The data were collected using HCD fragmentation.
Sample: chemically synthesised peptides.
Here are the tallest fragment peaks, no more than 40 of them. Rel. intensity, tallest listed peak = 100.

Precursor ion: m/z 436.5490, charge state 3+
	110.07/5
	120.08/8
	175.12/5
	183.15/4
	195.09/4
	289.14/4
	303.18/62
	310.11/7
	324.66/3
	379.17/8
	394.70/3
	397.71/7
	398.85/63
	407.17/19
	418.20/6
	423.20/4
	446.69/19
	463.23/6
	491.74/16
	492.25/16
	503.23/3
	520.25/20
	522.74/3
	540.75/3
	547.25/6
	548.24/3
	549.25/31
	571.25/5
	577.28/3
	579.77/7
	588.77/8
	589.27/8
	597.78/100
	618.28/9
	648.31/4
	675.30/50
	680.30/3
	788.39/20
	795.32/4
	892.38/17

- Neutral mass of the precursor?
  Result 1306.625 Da; calc: (m/z − 1.00728) × 3.

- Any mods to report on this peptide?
  Nope.

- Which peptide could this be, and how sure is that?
  1) LPDGHLGAEDQR: 99%

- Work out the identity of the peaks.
  H immonium 110.07
y1 175.12
a2 183.15
internal GH 195.09
y2 303.18
internal DGH 310.11
y7++ 394.70
y11+++ 398.85
internal PDGH 407.17
y3 418.20
internal DGHL 423.20
y8++ 463.23
y9++ 491.74
b10++ 503.23
b5 520.25
y10-NH3++ 540.75
y4 547.25
y10++ 549.25
y11-H2O++ 588.77
y11-NH3++ 589.27
y11++ 597.78
y5 618.28
y6 675.30
y7 788.39